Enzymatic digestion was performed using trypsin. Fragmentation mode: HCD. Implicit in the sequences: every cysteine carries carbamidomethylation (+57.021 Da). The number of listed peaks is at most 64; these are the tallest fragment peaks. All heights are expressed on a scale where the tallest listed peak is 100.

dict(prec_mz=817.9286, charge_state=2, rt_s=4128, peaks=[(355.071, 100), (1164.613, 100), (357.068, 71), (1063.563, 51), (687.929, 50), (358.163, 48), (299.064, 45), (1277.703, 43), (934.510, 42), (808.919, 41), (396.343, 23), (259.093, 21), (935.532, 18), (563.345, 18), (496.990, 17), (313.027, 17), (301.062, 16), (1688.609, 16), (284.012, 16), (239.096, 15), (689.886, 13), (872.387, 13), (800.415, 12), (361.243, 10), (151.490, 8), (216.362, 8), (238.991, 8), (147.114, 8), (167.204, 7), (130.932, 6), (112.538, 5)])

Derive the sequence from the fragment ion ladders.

The precursor, m/z 817.9286 with charge state 2+, has neutral mass 1633.843 Da.

y ladder, read from the C-terminal end, beginning with water plus a proton (19.018):
y1 147.114: +128.096 = K
y3 361.243: +214.129 = a gap (could be L/I + T, in either order)
y5 563.345: +202.102 = perhaps T + T
y 934.510: +371.165 = a gap that this step does not resolve
y 1063.563: +129.053 = E
y 1164.613: +101.050 = T
y 1277.703: +113.090 = L/I
Going from the last y ion to the whole peptide (MH+): 357.15 = a gap that this step does not resolve

b ladder, read from the N-terminal end, beginning with a proton (1.007):
b2 259.093: +258.086 = perhaps E + E
b3 358.163: +99.070 = V

Partial sequence: [258.086 Da]VLTE[371.165 Da][202.102 Da][214.129 Da]K. L stands for leucine or isoleucine, which have the same mass.

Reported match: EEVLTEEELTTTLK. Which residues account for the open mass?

EE accounts for the 258.086 gap (calc. 258.085).
EEL accounts for the 371.165 gap (calc. 371.169).
TT accounts for the 202.102 gap (calc. 202.095).
TL accounts for the 214.129 gap (calc. 214.132).
Peptide mass: 1633.830 Da (calculated).

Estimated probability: 0.99
Marked peaks:
m/z 147.114: y1
m/z 361.243: y3
m/z 563.345: y5
m/z 934.510: y8
m/z 1063.563: y9
m/z 1164.613: y10
m/z 1277.703: y11
m/z 259.093: b2
m/z 358.163: b3
m/z 808.919: prec-H2O++